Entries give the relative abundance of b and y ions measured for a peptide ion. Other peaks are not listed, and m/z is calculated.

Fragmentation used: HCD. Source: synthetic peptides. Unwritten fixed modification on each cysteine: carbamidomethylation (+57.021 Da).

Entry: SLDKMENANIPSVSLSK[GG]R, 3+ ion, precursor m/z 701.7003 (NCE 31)
175.119 50 y1
201.123 90 b2
316.150 20 b3
409.689 10 b7²⁺
417.257 20 y2
444.245 10 b4
445.208 40 b8²⁺
494.283 440 y8²⁺
502.229 50 b9²⁺
504.289 70 y3
550.825 20 y9²⁺
558.771 60 b10²⁺
575.286 20 b5
617.373 70 y4
704.405 320 y5
803.473 120 y6
818.371 60 b7
889.408 120 b8
890.505 200 y7
987.558 999 y8
1003.451 260 b9
1116.535 100 b10

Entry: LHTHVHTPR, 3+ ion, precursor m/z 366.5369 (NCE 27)
175.119 420 y1
251.150 480 b2
255.643 559 y4²⁺
272.172 539 y2
305.177 110 y5²⁺
352.198 120 b3
373.219 759 y3
373.706 280 y6²⁺
424.230 440 y7²⁺
489.257 90 b4
492.760 100 y8²⁺
510.278 999 y4
609.347 719 y5
746.406 280 y6
847.453 150 y7

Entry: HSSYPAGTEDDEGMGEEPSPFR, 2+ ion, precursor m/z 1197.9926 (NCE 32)
175.119 110 y1
225.098 999 b2
312.130 280 b3
419.240 140 y3
475.194 629 b4
572.246 40 b5
603.325 769 y5
643.283 130 b6
700.305 40 b7
732.367 260 y6
801.353 40 b8
861.410 50 y7
912.373 30 y17²⁺
918.432 210 y8
930.395 60 b9
960.899 390 y18²⁺
1042.431 150 y19²⁺
1045.422 130 b10
1049.472 60 y9
1106.494 290 y10
1160.449 120 b11
1235.536 420 y11
1289.492 60 b12
1350.563 360 y12
1465.590 210 y13
1477.554 30 b14
1594.633 110 y14
1663.618 40 b16
1695.680 100 y15
1752.702 250 y16
1792.660 80 b17
1823.739 120 y17
1920.792 709 y18